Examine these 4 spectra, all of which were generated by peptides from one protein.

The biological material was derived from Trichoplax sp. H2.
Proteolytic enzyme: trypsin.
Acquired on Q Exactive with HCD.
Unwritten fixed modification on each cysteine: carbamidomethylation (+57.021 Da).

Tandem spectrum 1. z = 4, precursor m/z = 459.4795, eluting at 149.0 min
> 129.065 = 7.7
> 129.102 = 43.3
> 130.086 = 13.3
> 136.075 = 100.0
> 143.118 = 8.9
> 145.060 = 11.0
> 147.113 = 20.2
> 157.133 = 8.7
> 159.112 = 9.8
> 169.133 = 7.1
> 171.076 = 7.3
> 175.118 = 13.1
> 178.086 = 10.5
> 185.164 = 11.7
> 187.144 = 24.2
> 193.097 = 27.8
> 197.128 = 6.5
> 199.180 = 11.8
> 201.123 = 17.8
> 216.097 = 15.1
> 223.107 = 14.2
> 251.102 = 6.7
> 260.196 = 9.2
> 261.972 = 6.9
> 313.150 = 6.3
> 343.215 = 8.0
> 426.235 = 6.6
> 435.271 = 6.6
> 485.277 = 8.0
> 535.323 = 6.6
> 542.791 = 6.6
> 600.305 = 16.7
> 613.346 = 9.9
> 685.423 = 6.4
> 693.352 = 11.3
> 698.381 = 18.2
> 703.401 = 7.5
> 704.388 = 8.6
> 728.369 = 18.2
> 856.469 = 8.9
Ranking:
1) YSGAASVDDLKDFYRK [near certain]
Ion assignments:
ion	m/z
y1	147.113
y4	613.346
y5	728.369
y6	856.469
y7++	485.277
y8++	542.791
y9++	600.305
y11++	693.352
b2	251.102
y1-H2O	129.102
y1-NH3	130.086
a2	223.107
internal GA	129.065
internal SG	145.060
internal SGA	216.097
imm Y	136.075

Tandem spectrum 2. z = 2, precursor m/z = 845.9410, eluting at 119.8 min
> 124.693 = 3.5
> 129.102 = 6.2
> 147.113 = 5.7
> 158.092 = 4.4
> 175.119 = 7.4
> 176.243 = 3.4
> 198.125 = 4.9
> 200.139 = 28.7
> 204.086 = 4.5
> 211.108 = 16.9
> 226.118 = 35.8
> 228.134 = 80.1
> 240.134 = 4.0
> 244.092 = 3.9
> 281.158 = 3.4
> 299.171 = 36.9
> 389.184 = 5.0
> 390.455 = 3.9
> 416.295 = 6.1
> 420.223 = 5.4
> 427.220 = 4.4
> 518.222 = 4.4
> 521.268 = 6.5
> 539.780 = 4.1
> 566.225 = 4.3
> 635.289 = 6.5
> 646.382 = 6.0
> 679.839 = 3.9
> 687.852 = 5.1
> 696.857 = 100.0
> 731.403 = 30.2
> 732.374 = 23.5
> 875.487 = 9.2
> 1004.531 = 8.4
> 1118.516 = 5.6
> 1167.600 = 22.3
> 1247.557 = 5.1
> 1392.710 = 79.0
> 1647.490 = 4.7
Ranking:
1) NLAPQYESAATELKR [near certain]
Ion assignments:
ion	m/z
y1	175.119
y3	416.295
y5	646.382
y8	875.487
y9	1004.531
y10	1167.600
y12	1392.710
y12++	696.857
y13++	732.374
b2	228.134
b3	299.171
y1-NH3	158.092
y12-H2O++	687.852
b2-NH3	211.108
b3-H2O	281.158
a2	200.139
internal PQ-CO	198.125
internal PQ	226.118
internal PQY	389.184
internal PQYE	518.222

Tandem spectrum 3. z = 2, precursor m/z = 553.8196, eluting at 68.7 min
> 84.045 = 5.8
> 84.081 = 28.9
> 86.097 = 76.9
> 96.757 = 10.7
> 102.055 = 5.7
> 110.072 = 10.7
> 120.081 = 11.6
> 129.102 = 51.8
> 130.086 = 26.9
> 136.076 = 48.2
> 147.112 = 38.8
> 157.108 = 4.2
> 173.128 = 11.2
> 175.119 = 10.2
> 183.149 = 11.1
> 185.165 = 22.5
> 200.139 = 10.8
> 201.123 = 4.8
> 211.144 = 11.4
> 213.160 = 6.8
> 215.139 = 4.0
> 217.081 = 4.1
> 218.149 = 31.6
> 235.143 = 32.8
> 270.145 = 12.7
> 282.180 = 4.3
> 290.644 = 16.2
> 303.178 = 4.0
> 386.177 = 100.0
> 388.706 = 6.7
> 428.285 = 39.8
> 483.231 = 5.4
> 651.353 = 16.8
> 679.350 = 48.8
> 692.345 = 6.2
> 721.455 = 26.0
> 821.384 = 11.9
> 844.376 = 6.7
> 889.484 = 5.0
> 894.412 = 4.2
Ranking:
1) RNDPPVPLAK [near certain]
Ion assignments:
ion	m/z
y1	147.112
y2	218.149
y4	428.285
y7	721.455
b3	386.177
b4	483.231
b5++	290.644
b6	679.350
b7++	388.706
b8	889.484
y1-H2O	129.102
y1-NH3	130.086
y2-H2O	200.139
y2-NH3	201.123
a6	651.353
internal PL-CO	183.149
internal PL	211.144
internal PLA	282.180
imm K-NH3	84.081
imm L/I	86.097

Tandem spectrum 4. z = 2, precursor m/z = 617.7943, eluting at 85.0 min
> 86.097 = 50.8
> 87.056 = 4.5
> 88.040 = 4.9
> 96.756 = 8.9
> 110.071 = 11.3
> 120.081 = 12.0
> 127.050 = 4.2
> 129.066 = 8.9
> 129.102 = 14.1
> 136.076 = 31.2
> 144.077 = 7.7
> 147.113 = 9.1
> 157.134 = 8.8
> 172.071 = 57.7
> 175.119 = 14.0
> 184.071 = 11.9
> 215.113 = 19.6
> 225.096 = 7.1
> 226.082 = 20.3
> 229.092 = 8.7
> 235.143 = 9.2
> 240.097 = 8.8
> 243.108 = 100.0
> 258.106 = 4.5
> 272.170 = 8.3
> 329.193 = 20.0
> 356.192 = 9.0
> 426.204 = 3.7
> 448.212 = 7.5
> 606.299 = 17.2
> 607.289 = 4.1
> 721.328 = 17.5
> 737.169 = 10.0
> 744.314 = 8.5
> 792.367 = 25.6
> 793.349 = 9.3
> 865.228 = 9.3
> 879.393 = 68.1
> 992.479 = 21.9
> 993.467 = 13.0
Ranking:
1) NGALSADYNGPR [near certain]
Ion assignments:
ion	m/z
y1	175.119
y2	272.170
y3	329.193
y5	606.299
y6	721.328
y8	879.393
y9	992.479
b2	172.071
b3	243.108
b4	356.192
b3-H2O	225.096
b3-NH3	226.082
a1	87.056
a2	144.077
a3	215.113
internal GA	129.066
imm L/I	86.097
imm D	88.040
imm Y	136.076

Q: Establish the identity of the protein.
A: Protein disulfide-isomerase (TRIADDRAFT_63251, B3RSE4, Trichoplax adhaerens).

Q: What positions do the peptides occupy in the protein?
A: NLAPQYESAATELKR (53-67), RNDPPVPLAK (67-76), NGALSADYNGPR (102-113), YSGAASVDDLKDFYRK (194-209).

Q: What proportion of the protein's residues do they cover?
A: 52 of 465 residues covered (11%).